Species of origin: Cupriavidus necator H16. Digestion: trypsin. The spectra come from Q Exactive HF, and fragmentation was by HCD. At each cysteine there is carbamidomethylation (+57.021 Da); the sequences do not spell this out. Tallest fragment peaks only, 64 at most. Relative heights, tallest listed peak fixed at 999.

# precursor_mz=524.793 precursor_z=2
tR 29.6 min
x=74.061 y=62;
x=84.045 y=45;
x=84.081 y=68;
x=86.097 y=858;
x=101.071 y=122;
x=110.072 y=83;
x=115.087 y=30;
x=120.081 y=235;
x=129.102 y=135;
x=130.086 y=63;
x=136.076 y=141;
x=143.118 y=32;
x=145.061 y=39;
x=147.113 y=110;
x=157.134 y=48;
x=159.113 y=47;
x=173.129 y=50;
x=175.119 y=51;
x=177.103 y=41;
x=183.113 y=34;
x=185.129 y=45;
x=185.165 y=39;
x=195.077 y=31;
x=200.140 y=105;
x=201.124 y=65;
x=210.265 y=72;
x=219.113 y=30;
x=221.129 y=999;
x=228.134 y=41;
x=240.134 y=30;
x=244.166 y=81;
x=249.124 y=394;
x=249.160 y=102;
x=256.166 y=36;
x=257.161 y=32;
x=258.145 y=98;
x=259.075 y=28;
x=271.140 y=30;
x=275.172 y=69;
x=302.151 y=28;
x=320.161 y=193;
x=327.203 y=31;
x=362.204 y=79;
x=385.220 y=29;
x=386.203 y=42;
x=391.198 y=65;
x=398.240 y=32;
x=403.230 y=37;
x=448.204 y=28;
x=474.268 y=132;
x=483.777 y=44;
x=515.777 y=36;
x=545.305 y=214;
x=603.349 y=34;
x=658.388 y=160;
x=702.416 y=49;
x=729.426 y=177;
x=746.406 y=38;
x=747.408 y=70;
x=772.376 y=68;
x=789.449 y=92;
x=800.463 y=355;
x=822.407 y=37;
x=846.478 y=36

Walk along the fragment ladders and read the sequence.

The precursor at m/z 524.793, charge 2+, has a neutral mass of 1047.571 Da.

y ladder, starting at 19.018 for water plus a proton, read from the C-terminus:
y1 147.113: +128.095 = K
y2 275.172: +128.059 = Q
y3 403.230: +128.058 = Q
y4 474.268: +71.038 = A
y5 545.305: +71.037 = A
y6 658.388: +113.083 = L/I
y7 729.426: +71.038 = A
y8 800.463: +71.037 = A
Remaining mass between the last y ion and MH+: 248.12 = a gap consistent with F + T

b ions: N-terminus first, starting mass one proton (1.007):
b2 249.124: +248.117 = a gap consistent with F + T
b3 320.161: +71.037 = A
b4 391.198: +71.037 = A

Partial sequence: [gap 248.117]AALAAQQK. L stands for leucine or isoleucine, which have the same mass.

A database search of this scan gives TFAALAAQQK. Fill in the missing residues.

- TF: calculated 248.116, observed 248.117
Whole peptide: calculated 1047.571 Da, measured 1047.571.

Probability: 99%
Annotated peaks:
147.113 y1
275.172 y2
403.230 y3
474.268 y4
545.305 y5
658.388 y6
729.426 y7
800.463 y8
249.124 b2
320.161 b3
391.198 b4
129.102 y1-H2O
130.086 y1-NH3
257.161 y2-H2O
258.145 y2-NH3
385.220 y3-H2O
386.203 y3-NH3
302.151 b3-H2O
74.061 a1
221.129 a2
157.134 AL-CO internal
185.129 AL internal
219.113 FA internal
256.166 AAL internal
271.140 AAQ internal
327.203 AALA internal
84.045 immonium Q-NH3
84.081 immonium K-NH3
86.097 immonium L/I
101.071 immonium Q
120.081 immonium F